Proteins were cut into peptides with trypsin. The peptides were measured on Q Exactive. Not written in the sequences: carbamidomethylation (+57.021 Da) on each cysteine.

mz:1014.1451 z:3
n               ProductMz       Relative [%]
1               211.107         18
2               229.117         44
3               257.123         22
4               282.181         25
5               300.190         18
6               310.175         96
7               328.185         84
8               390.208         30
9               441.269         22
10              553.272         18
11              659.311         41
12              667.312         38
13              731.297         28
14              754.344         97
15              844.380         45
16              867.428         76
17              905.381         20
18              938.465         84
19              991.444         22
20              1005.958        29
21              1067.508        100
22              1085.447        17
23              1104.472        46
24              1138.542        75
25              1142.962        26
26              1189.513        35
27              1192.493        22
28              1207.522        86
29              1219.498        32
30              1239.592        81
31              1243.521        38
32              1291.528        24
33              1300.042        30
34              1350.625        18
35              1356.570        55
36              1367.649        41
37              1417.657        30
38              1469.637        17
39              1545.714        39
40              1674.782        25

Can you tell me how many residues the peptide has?
Residues: 27.

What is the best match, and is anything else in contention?
EAYTEHIFTDPLGAQQTAEALSNYSQR
Confidence: 99%

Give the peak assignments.
257.123 int QQ
390.208 y3
553.272 y4
667.312 y5
731.297 b6
754.344 y6
844.380 b7
867.428 y7
938.465 y8
991.444 b8
1067.508 y9
1138.542 y10
1189.513 b10-H2O
1207.522 b10
1239.592 y11
1350.625 y12-NH3
1367.649 y12
1417.657 b12
1545.714 b14

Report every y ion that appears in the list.
y3, y4, y5, y6, y7, y8, y9, y10, y11 and y12.